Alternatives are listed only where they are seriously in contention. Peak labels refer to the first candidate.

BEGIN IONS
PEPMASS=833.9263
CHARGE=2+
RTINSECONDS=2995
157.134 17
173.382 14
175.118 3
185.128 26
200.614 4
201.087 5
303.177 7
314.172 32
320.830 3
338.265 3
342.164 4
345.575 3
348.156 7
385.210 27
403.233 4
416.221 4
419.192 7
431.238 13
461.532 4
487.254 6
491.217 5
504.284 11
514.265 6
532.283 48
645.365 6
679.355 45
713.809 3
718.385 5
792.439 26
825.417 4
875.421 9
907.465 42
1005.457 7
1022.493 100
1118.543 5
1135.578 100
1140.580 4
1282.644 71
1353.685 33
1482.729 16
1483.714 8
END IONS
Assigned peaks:
m/z 157.134: a2
m/z 175.118: y1
m/z 185.128: b2
m/z 201.087: int EA
m/z 303.177: y2
m/z 314.172: b3
m/z 348.156: int EAF
m/z 385.210: b4
m/z 431.238: y3
m/z 491.217: int FLDD
m/z 504.284: a5
m/z 514.265: b5-H2O
m/z 532.283: b5
m/z 645.365: b6
m/z 679.355: y5
m/z 792.439: y6
m/z 825.417: prec-NH3²⁺
m/z 875.421: b8
m/z 907.465: y7
m/z 1005.457: y8-NH3
m/z 1022.493: y8
m/z 1118.543: y9-NH3
m/z 1135.578: b10
m/z 1282.644: y10
m/z 1353.685: y11
m/z 1482.729: y12
Hits:
* ALEAFLDDIFTQQR - 0.99
Formula: C75H115N19O24
Mass error: +1.1 ppm
Matched intensity: 90%
Protein match: Circularly permuted ATP-grasp type 2 domain-containing protein (FEAC_01590, A0A0D8FZ02)
Precursor neutral mass: 1665.838 Da
Order taken from the database: A1-L2

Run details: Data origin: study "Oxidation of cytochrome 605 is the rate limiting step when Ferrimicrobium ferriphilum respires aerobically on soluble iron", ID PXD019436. Species sampled: Ferrimicrobium acidiphilum DSM 19497. The proteins underwent trypsin digestion. Fragment spectra were generated by HCD and measured on Orbitrap Fusion.